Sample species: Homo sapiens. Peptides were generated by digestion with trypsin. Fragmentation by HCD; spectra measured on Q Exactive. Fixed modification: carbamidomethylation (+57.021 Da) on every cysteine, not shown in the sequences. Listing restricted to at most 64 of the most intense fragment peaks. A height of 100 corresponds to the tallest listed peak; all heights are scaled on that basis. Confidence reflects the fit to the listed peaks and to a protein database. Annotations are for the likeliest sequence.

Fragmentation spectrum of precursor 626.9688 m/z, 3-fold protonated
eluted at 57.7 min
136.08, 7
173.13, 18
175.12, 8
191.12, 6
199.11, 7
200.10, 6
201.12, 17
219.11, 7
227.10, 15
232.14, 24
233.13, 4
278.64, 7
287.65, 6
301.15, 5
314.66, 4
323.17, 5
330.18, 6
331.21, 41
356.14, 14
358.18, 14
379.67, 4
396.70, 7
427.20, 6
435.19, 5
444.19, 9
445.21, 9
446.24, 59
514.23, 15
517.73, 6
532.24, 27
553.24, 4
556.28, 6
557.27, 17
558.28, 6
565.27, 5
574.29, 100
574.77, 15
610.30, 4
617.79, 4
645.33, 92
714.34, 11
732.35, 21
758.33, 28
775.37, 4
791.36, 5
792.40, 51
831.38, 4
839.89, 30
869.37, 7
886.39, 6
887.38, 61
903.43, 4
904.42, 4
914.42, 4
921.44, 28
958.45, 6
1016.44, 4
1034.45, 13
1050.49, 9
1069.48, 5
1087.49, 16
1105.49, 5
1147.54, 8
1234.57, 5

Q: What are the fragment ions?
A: imm. Y (136.08) | a2 (173.13) | y1 (175.12) | int(FA-28) (191.12) | int(PQ[Deamidated]-28) (199.11) | int(AQ) (200.10) | b2 (201.12) | int(FA) (219.11) | int(PQ[Deamidated]) (227.10) | y2 (232.14) | y5-18(2+) (278.64) | y5(2+) (287.65) | y6-17(2+) (314.66) | y6(2+) (323.17) | y3 (331.21) | int(PQ[Deamidated]E) (356.14) | int(PPY) (358.18) | y7(2+) (396.70) | int(PYSS) (435.19) | int(SPPY) (445.21) | y4 (446.24) | int(PPYSS) (532.24) | y5-18 (556.28) | y5-17 (557.27) | y10-18(2+) (565.27) | y5 (574.29) | y11(2+) (617.79) | b6 (645.33) | b7-18 (714.34) | b7 (732.35) | y7-17 (775.37) | y14(2+) (791.36) | y7 (792.40) | y15(2+) (839.89) | y8-18 (903.43) | y8-17 (904.42) | y8 (921.44) | b9 (958.45) | y9 (1050.49) | b10-18 (1069.48) | b10 (1087.49) | y10 (1147.54) | b11 (1234.57)

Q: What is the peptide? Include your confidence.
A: LSPPYSSPQ[Deamidated]EFAQDVGR
Estimated confidence: 99%
Competing matches: nothing close

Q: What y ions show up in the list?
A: y1, y2, y3, y4, y5, y6, y7, y8, y9, y10, y11, y14 and y15.

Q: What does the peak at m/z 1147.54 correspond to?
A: The annotation at m/z 1147.54 is y10, which stands for the last 10 residues (PQEFAQDVGR), charge 1+.